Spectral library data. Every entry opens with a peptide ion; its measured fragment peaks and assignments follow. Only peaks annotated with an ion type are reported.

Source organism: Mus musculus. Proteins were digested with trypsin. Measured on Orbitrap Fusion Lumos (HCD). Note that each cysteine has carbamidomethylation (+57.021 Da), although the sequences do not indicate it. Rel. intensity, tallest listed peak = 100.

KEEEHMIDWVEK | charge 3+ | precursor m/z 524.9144
129.102	73	y1-H2O
130.087	36	y1-NH3
147.113	79	y1
159.092	36	imm. W
258.144	37	b2
276.154	32	y2
318.635	28	b5-NH3++
327.148	44	b5++
498.211	29	b4-H2O
506.730	55	b8++
519.242	100	prec-NH3+++
561.305	28	y4
653.290	61	b5
676.329	53	y5
713.818	27	b11++
722.822	35	y11++
723.326	38	y11++ iso1
789.420	59	y6
920.447	50	y7
Confidence: 99%

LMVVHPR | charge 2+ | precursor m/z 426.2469
175.119	49	y1
217.136	63	a2
245.132	29	b2
272.171	28	y2
304.187	21	y5++
409.227	41	y3
508.299	44	y4
607.370	100	y5
738.402	27	y6
Confidence: 90%

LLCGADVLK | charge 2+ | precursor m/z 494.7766
129.102	27	y1-H2O
133.043	11	imm. C(cam)
147.113	8	y1
199.180	79	a2
227.175	20	b2
242.186	5	y2-H2O
260.197	8	y2
274.121	5	int. LC
359.265	7	y3
381.691	23	y7++
387.205	5	b3
404.123	13	int. CGAD
438.236	6	y8++
545.328	5	y5
602.351	33	y6
744.364	4	y7-H2O
745.351	11	y7-NH3
762.381	100	y7
875.464	18	y8
Confidence: 99%

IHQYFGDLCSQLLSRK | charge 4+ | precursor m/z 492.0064
120.081	100	imm. F
129.101	15	y1-H2O
136.076	60	imm. Y
251.150	28	b2
379.208	54	b3
496.269	62	y8++
503.333	26	y4
542.272	52	b4
552.811	29	y9++
610.326	24	y10++
616.412	23	y5
638.834	65	y11++
831.503	35	y7
861.386	24	b7
Confidence: 99%